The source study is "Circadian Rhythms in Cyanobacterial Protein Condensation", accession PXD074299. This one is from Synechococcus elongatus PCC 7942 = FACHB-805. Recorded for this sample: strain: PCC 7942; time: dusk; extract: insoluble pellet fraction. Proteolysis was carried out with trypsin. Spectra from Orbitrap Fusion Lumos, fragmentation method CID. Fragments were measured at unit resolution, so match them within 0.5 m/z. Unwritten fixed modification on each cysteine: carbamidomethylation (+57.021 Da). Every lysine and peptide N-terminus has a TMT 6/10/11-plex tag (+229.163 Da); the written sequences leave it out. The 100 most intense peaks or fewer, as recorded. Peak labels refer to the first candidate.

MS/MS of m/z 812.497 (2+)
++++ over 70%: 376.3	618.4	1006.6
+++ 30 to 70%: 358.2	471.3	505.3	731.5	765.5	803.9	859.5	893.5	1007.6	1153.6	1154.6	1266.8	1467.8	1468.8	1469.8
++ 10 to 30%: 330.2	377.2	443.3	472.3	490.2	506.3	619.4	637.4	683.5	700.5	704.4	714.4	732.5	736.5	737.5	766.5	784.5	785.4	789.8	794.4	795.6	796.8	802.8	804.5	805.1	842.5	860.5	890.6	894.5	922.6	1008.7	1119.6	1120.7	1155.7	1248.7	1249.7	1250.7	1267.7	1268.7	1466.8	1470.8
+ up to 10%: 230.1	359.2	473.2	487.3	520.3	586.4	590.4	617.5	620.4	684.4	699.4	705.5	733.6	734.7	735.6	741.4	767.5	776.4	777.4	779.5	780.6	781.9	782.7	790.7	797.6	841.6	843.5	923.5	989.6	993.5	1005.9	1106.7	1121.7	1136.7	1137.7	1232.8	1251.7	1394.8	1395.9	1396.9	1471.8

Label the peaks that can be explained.
618.4 = y3 or b3 | 1006.6 = y6 | 376.3 = y1 | 1153.6 = y7 | 803.9 = prec-18^2 | 505.3 = y2 | 471.3 = b2 | 1007.6 = y6+i | 358.2 = b1 | 1266.8 = y8 | 893.5 = b5 | 1154.6 = y7+i | 731.5 = y4 | 859.5 = y5 | 765.5 = b4 | 1267.7 = y8+i | 1248.7 = b8 | 1119.6 = b7 | 894.5 = b5+i | 377.2 = y1+i | 714.4 = y4-17 | 443.3 = a2 | 330.2 = a1 | 1120.7 = b7+i | 766.5 = b4+i | 860.5 = y5+i | 472.3 = b2+i | 732.5 = y4+i | 842.5 = y5-17 | 506.3 = y2+i | 989.6 = b6-17 or y6-17 | 1136.7 = y7-17 | 590.4 = a3 | 841.6 = y5-18 | 1137.7 = y7-17+i | 487.3 = y2-18 | 843.5 = y5-17+i

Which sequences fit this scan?
QIFFQIIEK
Chance of being right: 0.99
Other possibilities: none found

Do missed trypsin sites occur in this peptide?
No missed sites.

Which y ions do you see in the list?
y1, y2, y4, y5, y6, y7 and y8.

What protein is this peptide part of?
Uncharacterized protein (Synpcc7942_0172, Q31RW5), residues 75 to 83.

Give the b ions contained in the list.
b1, b2, b4, b5, b7 and b8.